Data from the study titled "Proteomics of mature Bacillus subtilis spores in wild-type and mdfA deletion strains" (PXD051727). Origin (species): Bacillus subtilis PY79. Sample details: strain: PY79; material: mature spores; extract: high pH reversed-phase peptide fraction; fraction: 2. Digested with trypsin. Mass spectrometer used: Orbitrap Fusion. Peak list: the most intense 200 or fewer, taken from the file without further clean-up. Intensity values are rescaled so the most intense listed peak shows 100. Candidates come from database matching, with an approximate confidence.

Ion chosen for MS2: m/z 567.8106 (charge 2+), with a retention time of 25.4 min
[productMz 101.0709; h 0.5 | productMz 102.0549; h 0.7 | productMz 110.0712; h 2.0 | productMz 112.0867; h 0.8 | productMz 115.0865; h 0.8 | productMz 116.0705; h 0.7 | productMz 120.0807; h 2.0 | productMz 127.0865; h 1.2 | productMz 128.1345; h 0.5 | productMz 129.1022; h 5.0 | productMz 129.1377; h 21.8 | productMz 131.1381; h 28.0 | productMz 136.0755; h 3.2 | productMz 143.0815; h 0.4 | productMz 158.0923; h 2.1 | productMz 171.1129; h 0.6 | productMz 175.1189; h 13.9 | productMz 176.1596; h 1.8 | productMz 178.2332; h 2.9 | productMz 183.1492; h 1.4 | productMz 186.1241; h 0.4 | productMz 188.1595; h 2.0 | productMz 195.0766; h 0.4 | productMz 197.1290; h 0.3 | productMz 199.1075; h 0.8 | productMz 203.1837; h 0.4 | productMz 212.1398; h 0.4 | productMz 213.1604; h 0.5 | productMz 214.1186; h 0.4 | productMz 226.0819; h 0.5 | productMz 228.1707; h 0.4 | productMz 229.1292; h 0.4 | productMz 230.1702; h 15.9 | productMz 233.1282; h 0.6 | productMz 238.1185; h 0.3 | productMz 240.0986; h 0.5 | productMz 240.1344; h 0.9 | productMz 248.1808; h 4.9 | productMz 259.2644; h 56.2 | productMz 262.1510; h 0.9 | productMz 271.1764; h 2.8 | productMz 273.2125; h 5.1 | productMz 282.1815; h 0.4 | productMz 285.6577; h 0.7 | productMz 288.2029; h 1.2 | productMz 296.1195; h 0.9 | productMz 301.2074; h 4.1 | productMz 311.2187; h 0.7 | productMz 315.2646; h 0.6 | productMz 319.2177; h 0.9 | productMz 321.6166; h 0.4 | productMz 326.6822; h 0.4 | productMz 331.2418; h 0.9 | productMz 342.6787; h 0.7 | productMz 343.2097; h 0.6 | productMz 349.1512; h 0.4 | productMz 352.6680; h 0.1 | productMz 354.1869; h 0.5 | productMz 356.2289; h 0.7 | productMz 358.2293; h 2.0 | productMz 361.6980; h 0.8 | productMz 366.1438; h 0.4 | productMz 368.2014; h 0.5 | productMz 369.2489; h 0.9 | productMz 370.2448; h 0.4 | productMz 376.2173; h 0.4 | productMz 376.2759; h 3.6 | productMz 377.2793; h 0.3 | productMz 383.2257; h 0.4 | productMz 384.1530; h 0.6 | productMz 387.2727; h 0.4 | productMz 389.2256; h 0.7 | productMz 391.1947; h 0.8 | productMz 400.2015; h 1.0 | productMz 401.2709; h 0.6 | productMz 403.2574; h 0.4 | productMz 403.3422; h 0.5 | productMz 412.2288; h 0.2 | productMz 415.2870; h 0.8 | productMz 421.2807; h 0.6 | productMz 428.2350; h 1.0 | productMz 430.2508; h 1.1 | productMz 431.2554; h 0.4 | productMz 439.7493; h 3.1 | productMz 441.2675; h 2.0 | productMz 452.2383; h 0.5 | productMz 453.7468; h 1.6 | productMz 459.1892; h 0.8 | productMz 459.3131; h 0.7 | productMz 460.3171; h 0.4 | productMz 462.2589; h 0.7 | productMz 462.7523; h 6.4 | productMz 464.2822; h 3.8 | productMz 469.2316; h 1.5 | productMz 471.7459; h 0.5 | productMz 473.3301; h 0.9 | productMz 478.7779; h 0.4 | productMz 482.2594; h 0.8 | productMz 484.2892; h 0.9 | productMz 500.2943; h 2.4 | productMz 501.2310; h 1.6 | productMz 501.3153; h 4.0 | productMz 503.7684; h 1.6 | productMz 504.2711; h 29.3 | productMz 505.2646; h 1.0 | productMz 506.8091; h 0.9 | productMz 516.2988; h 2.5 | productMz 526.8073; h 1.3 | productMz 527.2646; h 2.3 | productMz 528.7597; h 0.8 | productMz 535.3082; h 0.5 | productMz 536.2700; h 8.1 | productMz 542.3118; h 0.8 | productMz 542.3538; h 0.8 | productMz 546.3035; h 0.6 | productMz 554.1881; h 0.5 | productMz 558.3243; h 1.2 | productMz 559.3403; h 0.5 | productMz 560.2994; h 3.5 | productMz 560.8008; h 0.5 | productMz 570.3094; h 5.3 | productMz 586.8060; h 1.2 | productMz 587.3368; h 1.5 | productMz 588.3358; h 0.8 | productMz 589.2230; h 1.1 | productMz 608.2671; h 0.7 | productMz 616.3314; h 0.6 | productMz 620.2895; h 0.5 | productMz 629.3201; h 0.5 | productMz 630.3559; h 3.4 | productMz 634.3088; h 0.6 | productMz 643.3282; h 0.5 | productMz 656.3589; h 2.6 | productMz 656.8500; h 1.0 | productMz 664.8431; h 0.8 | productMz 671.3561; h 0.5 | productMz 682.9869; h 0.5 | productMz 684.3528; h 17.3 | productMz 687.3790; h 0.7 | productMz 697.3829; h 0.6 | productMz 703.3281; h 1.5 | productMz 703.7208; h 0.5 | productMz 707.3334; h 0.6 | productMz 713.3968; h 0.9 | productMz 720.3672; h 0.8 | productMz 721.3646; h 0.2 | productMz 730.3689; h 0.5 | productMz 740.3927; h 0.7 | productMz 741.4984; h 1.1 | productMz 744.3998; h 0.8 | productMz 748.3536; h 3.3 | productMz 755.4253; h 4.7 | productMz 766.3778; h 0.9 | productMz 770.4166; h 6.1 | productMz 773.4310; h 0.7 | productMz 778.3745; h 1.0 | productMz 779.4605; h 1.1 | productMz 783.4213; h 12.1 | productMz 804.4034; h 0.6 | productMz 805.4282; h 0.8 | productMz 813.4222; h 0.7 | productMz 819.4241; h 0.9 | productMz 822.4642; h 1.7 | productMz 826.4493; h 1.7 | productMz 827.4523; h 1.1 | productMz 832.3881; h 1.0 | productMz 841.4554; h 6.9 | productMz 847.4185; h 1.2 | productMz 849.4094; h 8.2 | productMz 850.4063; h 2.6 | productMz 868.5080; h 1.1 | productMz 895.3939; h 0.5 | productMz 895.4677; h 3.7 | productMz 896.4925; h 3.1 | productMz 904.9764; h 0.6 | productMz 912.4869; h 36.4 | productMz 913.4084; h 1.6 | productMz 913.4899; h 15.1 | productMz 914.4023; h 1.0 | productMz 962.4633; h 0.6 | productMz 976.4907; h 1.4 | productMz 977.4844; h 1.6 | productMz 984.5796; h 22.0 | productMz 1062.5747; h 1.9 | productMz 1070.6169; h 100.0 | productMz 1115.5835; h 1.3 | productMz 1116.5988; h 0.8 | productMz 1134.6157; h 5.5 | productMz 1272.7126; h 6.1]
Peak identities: 131.1381 [tag reporter]; 129.1377 [tag reporter]; 684.3528 [b5-CH4SO+]; 230.1702 [cleaved tag]; 175.1189 [y1+]; 783.4213 [b6-CH4SO+]; 770.4166 [y7-CH4SO+]; 1134.6157 [parent+]; 570.3094 [b4-CH4SO+]; 273.2125 [a1+]; 301.2074 [b1+]; 501.3153 [y4+]; 630.3559 [y5+]; 748.3536 [b5+]; 271.1764 [y2-NH3+]; 158.0923 [y1-NH3+]; 358.2293 [b2+]; 441.2675 [b3-CH4SO+]; 288.2029 [y2+]; 847.4185 [b6+]; 505.2646 [b3+]; 484.2892 [y4-NH3+]; 713.3968 [y6-CH4SO+]; 819.4241 [a6+]; 112.0867 [R-NH3 immonium]; 102.0549 [E immonium]; 634.3088 [b4+]; 128.1345 [tag reporter]; 370.2448 [y3-NH3+]; 387.2727 [y3+]
Call: (tmt)-AGM(ox)ENVLR [90%]
Modified residues: a TMT 6/10/11-plex tag on the N-terminus and oxidation on M3
Molecular formula: C44[13C]4H84N13[15N]O15S
Monoisotopic mass: 1133.6066 Da
Matched intensity: 27%
Cleavages seen: 7 of 7
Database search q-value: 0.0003
Source protein: DNA integrity scanning protein DisA (disA, P37573)
Residues: 29-36
Precursor neutral mass: 1133.607 Da
Stretches of unproven order: none